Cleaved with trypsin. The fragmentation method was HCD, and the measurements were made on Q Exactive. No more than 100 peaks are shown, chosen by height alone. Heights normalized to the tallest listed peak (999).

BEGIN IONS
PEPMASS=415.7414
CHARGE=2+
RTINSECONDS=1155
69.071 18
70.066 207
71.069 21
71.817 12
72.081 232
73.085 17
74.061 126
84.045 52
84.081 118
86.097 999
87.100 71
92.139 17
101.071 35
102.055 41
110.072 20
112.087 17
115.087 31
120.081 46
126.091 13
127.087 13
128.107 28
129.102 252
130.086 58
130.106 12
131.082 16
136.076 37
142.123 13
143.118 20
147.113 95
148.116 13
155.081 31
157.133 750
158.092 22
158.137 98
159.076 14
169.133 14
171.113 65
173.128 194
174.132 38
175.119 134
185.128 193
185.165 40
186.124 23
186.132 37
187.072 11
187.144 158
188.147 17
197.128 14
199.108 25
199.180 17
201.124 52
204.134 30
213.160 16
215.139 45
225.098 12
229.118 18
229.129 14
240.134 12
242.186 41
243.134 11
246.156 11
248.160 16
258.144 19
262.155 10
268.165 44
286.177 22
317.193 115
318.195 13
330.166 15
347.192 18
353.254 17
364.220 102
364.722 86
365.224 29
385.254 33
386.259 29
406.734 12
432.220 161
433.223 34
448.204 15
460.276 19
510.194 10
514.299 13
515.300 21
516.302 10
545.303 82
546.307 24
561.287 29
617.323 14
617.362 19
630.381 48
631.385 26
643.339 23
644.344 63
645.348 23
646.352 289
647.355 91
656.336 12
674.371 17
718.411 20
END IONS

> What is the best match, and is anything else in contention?
AITIN[Deamidated]AAR
Confidence: confident
Other contenders: nothing close

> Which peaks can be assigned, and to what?
86.097  imm(L/I)
157.133  a2
646.352  y6
185.128  b2
432.220  y4
187.144  internal-IT-28
175.119  y1
74.061  imm(T)
317.193  y3
158.137  a2 isotope
647.355  y6 isotope
545.303  y5
87.100  imm(L/I) isotope
201.124  internal-IN[Deamidated]-28
215.139  internal-IT
268.165  b3-18
186.132  b2 isotope
433.223  y4 isotope
546.307  y5 isotope
158.092  y1-17
286.177  b3
229.118  internal-IN[Deamidated]
188.147  internal-IT-28 isotope
112.087  imm(R-17)
330.166  internal-TIN[Deamidated]
197.128  internal-IT-18
159.076  internal-N[Deamidated]A-28
229.129  y2-17
318.195  y3 isotope
406.734  precursor-18^2
187.072  internal-N[Deamidated]A
246.156  y2